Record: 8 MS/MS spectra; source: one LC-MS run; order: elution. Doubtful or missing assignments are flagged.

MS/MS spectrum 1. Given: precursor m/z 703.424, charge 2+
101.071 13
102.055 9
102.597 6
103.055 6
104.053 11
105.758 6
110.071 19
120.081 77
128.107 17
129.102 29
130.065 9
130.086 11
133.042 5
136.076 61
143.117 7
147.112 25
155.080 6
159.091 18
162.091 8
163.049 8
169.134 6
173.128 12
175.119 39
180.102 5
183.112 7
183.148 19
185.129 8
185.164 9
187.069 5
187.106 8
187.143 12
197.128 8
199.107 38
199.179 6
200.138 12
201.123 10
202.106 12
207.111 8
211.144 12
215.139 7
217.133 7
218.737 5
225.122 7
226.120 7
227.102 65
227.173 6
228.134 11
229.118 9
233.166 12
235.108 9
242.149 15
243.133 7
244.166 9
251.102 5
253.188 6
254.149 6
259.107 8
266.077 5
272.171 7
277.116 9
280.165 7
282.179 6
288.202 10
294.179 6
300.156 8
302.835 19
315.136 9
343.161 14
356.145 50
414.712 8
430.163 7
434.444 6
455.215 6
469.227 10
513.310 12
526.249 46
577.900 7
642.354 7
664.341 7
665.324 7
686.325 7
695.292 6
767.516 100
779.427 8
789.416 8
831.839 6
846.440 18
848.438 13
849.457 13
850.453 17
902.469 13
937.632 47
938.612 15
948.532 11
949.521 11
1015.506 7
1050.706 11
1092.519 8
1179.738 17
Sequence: (+26)-AEELGLPILGVLR
How sure: 90%
Other possibilities: none found
Modifications: an acetaldehyde adduct on the N-terminus; Monoisotopic mass: 1404.8341 Da; Cleavages seen: 8 of 12; Order not fixed by the main ion series: A1-E2, P7-I8, L9-V11
Marked peaks:
767.516	y7
227.102	b2
356.145	b3
937.632	y9
526.249	b5
175.119	y1
199.107	a2
1179.738	y11
849.457	b8
1050.706	y10
288.202	y2
469.227	b4
102.055	imm(E)
300.156	internal-ELG

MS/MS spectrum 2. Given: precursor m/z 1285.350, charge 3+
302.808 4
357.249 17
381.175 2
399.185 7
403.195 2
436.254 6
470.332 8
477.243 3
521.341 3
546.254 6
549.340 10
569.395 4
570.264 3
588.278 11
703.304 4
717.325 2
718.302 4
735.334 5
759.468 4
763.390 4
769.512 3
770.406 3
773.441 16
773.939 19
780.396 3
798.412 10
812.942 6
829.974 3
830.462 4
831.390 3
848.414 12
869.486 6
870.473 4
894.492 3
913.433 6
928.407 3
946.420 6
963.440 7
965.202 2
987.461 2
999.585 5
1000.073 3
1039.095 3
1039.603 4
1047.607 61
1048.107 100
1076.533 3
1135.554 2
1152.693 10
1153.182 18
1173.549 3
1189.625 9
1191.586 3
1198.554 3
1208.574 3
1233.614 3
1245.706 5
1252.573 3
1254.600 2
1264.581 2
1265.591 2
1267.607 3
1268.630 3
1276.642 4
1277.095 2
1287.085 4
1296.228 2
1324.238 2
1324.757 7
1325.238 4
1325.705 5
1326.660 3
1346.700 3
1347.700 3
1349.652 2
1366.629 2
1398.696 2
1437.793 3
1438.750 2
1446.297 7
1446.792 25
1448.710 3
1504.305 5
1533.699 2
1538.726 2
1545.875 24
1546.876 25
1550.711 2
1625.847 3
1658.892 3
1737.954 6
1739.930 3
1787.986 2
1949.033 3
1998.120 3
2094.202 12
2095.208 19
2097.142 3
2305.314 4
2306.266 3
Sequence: (ac)-LSSSFGNLDPFGTGQPLPPLQIPQQSAQHSIVLPLK
How sure: 30%
Other possibilities: another sequence or form (70%)
Marked peaks:
1048.107	y19(2+) 13C
1047.607	y19(2+)
1546.876	y14 13C
1545.875	y14
2095.208	y19 13C
773.939	y14(2+) 13C
357.249	y3
773.441	y14(2+)
848.414	b8
2094.202	y19
588.278	internal-PFGTGQ
549.340	internal-PPLQI
470.332	y4
399.185	b4-H2O
963.440	b9
1446.297	y27(2+)
436.254	internal-QPLP
546.254	b5-H2O
946.420	b9-NH3
735.334	b7
1039.603	y19-NH3(2+) 13C
718.302	b7-NH3
569.395	y5
831.390	b8-NH3
829.974	y15(2+)
1437.793	y27-NH3(2+)
769.512	y7
1039.095	y19-NH3(2+)
1533.699	b15-NH3
403.195	internal-PFGT
1265.591	b12 13C
1324.238	y25(2+)
717.325	b7-H2O
1264.581	b12
1550.711	b15

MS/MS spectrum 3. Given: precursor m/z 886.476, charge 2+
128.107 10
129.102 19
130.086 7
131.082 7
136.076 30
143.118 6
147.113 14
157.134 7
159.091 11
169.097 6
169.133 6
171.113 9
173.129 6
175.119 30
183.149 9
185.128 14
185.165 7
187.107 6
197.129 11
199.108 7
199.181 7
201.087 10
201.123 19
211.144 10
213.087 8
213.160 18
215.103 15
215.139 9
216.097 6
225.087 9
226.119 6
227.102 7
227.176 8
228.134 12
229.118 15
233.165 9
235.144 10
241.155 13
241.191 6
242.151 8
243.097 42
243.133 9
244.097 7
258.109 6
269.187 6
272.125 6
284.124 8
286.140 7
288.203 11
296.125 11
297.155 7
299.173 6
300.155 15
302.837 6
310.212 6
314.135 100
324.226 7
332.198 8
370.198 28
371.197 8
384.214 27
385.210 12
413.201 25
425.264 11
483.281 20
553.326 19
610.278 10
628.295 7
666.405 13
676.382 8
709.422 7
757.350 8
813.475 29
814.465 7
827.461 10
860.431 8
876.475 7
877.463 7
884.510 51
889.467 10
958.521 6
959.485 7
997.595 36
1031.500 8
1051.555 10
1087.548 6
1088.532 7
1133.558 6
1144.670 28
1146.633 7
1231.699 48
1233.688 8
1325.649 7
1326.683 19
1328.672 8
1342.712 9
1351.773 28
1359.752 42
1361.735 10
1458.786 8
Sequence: (ac)-AEAVQSFLAFIQHLR
How sure: 80%
Other possibilities: another sequence or form (20%)
Marked peaks:
314.135	b3
884.510	y7
1231.699	y10
1359.752	y11
243.097	b2
997.595	y8
175.119	y1
813.475	y6
1144.670	y9
413.201	b4
553.326	y4
300.155	internal-EAV
215.103	a2
185.128	internal-LA
666.405	y5
385.210	a4
228.134	internal-VQ
288.203	y2
425.264	y3
296.125	b3-H2O
610.278	b6-H2O
201.087	internal-EA
171.113	internal-AV
225.087	b2-H2O
757.350	b7-H2O
332.198	internal-FLA
242.151	internal-IQ
628.295	b6
1088.532	b10-H2O
286.140	a3
157.134	internal-LA-CO
959.485	b9
143.118	internal-AV-CO
216.097	internal-QS
299.173	internal-AVQ

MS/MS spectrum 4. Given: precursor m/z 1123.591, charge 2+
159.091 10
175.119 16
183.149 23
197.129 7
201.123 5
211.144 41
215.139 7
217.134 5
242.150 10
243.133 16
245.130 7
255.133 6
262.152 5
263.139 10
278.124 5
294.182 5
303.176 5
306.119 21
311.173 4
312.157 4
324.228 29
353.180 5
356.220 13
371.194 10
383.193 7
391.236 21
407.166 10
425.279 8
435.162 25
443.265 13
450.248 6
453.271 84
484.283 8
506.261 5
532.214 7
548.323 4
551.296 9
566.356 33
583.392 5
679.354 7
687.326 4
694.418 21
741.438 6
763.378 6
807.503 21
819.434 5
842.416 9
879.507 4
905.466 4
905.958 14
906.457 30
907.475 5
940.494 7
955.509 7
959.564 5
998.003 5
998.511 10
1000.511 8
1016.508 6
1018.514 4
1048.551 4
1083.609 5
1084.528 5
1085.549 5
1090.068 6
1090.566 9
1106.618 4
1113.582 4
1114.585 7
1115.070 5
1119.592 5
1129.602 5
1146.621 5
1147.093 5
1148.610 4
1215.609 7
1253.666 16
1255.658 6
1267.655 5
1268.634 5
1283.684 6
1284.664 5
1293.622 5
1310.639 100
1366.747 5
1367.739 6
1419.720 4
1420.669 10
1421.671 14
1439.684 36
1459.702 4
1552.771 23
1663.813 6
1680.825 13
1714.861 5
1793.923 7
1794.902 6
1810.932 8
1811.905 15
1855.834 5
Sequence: (+26)-ALLELQLEPEELYQTFQR
How sure: 45%
Other possibilities: (+26)-ALLELQLEPEEIYQTFQR (45%)
Leucine and isoleucine cannot be told apart here.
Marked peaks, assuming the first:
1310.639	y10
453.271	b4
211.144	b2
1439.684	y11
566.356	b5
324.228	b3
1552.771	y12
183.149	a2
807.503	b7
694.418	b6
243.133	internal-LE
175.119	y1
1421.671	y11-H2O
356.220	internal-LLE
1680.825	y13
242.150	internal-LQ
371.194	internal-ELQ
842.416	y6
551.296	y4
425.279	a4
679.354	y5
1793.923	y14
955.509	y7
1114.585	parent-H2O(2+)
215.139	internal-LE-CO
1663.813	y13-NH3
450.248	y3
506.261	internal-LYQT
1115.070	parent-NH3(2+)
303.176	y2
353.180	internal-ELQ-H2O
1293.622	y10-NH3
1018.514	y16(2+)

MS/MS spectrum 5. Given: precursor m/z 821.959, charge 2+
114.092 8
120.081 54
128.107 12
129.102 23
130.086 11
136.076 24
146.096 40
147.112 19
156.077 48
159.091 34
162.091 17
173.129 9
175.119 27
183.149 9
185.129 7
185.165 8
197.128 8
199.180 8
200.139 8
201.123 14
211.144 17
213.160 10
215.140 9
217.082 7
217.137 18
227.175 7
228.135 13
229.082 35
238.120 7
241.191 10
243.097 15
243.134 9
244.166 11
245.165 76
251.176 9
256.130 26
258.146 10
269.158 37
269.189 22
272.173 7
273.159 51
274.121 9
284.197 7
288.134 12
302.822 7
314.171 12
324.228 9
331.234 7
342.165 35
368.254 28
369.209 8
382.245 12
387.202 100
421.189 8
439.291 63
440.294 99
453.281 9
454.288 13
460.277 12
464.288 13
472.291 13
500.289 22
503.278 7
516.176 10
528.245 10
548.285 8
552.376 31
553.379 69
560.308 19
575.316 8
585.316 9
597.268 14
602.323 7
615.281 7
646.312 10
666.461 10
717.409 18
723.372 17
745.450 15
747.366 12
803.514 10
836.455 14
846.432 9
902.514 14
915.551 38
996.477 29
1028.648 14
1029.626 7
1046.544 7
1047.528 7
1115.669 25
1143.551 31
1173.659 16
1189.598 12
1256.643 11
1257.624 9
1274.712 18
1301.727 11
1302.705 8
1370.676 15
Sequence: (ac)-ADIWSLGITAIELAK
How sure: 85%
Other possibilities: another sequence or form (15%)
Modifications: acetylation on the N-terminus; Molecular formula: C76H123N17O23; Monoisotopic mass: 1641.8978 Da; Cleavages seen: 9 of 14; Order not fixed by the main ion series: A1-D2, G7-I8, T9-I11, L13-A14
Marked peaks:
915.551	y9
342.165	b3
229.082	b2
159.091	imm(W)
1115.669	y11
129.102	y1-H2O
147.112	y1
745.450	y7
201.123	y2-NH3
597.268	b5-H2O
1028.648	y10
460.277	y4
314.171	a3
130.086	y1-NH3
1301.727	y12
528.245	b4
200.139	y2-H2O
615.281	b5
331.234	y3

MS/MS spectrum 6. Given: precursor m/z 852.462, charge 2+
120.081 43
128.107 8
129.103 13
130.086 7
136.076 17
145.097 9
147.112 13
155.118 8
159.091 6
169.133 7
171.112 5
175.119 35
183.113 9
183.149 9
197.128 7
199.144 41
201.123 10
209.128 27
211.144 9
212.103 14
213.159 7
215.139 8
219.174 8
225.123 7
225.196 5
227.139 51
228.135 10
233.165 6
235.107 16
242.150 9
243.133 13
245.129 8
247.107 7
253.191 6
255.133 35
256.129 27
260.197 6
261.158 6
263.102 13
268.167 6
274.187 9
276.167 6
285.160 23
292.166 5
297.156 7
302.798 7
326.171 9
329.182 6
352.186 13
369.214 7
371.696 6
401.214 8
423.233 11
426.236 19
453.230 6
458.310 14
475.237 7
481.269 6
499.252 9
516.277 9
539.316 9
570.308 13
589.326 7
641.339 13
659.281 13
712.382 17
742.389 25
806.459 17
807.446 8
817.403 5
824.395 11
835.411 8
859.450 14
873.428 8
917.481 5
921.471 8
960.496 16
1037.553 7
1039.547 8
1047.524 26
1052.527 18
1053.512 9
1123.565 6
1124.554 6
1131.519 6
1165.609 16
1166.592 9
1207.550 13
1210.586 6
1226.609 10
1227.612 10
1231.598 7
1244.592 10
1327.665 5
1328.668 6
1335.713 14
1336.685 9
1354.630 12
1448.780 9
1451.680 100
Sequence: (+26)-TQLGLLMDGFNSLLR
How sure: 85%
Other possibilities: another sequence or form (15%)
Modifications: an acetaldehyde adduct on the N-terminus; Monoisotopic mass: 1702.9076 Da; Cleavages seen: 8 of 14; Order not fixed by the main ion series: T1-Q2, G9-L14
Marked peaks:
120.081	imm(F)
175.119	y1
256.129	b2
426.236	b4
1052.527	y9
806.459	y7
1165.609	y10
1335.713	y12
352.186	b3-NH3
228.135	a2
539.316	b5
1448.780	y13
921.471	y8
369.214	b3

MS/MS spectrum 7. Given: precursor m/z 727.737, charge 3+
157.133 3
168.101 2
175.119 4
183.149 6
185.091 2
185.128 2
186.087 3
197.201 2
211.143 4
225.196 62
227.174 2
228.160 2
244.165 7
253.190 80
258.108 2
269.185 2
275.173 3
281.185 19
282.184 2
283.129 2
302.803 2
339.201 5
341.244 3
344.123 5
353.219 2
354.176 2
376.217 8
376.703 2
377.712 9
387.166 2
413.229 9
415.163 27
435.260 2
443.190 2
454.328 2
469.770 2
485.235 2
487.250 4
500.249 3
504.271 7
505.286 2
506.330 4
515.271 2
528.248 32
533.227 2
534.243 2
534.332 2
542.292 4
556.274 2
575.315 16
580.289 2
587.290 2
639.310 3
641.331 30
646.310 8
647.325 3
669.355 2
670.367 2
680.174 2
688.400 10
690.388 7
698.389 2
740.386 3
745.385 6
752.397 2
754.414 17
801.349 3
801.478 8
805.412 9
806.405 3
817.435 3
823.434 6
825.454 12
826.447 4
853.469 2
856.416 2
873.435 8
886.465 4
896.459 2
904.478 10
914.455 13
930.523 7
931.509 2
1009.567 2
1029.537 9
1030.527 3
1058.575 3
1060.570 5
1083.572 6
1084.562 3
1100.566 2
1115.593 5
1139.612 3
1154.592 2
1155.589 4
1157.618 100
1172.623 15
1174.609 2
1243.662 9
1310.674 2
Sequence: (+26)-MADAIILAIAGGQELLAQTQK
How sure: 85%
Other possibilities: another sequence or form (15%)
Modifications: an acetaldehyde adduct on the N-terminus; Monoisotopic mass: 2180.1875 Da; Cleavages seen: 17 of 20; Order not fixed by the main ion series: M1-D3, Q20-K21
Marked peaks:
528.248	b5
641.331	b6
415.163	b4
754.414	b7
575.315	y5
1172.623	y11
825.454	b8
688.400	y6
1243.662	y12
376.217	y3
801.478	y7
930.523	y8
504.271	y4
1115.593	y10
344.123	b3
1155.589	y11-NH3
487.250	y4-NH3
500.249	a5
186.087	internal-AGG
1058.575	y9
275.173	y2
670.367	y13-NH3(2+)
387.166	a4
258.108	internal-ADA
1009.567	b10

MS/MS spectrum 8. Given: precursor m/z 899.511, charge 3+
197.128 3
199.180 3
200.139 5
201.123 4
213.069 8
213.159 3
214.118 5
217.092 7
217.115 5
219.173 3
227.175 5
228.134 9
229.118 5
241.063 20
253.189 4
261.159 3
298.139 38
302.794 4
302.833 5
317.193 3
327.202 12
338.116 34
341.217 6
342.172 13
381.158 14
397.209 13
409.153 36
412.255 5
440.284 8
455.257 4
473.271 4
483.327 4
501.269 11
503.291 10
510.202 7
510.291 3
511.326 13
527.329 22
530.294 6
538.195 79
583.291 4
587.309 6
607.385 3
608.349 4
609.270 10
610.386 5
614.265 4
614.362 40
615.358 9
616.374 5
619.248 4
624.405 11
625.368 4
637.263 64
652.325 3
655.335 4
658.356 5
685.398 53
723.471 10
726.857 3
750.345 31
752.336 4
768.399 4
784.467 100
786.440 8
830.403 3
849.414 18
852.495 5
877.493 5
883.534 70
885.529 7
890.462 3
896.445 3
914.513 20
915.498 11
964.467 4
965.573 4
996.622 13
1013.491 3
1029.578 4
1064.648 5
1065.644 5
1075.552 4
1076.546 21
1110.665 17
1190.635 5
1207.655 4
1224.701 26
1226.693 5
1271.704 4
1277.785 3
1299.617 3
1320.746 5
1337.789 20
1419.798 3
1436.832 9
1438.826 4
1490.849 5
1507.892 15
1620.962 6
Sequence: C(pyrocam)PPAEVLVNIIAVLNNLVVASPIAAR
How sure: 75%
Other possibilities: another sequence or form (25%)
Marked peaks:
784.467	y8
538.195	b5
883.534	y9
637.263	b6
685.398	y7
614.362	y6
298.139	internal-PAE
409.153	b4
338.116	b3
750.345	b7
1224.701	y12
527.329	y5
1076.546	b10
1337.789	y13
241.063	b2
849.414	b8
1110.665	y11
1507.892	y15
381.158	a4
397.209	internal-PAEV
996.622	y10
327.202	internal-LVN
609.270	a6
228.134	internal-NI
213.069	a2
440.284	internal-LVNI
510.202	a5
1620.962	y16
341.217	internal-NII
412.255	internal-NIIA
214.118	internal-VN
200.139	internal-NI-CO
229.118	internal-EV
227.175	internal-II
619.248	b6-H2O
965.573	y19-NH3(2+)
455.257	internal-LNNL
201.123	internal-EV-CO
213.159	internal-VL
510.291	internal-PAEVL
317.193	y3
199.180	internal-II-CO

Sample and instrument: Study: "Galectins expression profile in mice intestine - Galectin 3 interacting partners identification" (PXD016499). The sample derives from Mus musculus. Recorded for this sample: strain: C57BL/6; material: jejunum enterocytes. Enzyme used for proteolysis: trypsin. Fragmentation: HCD.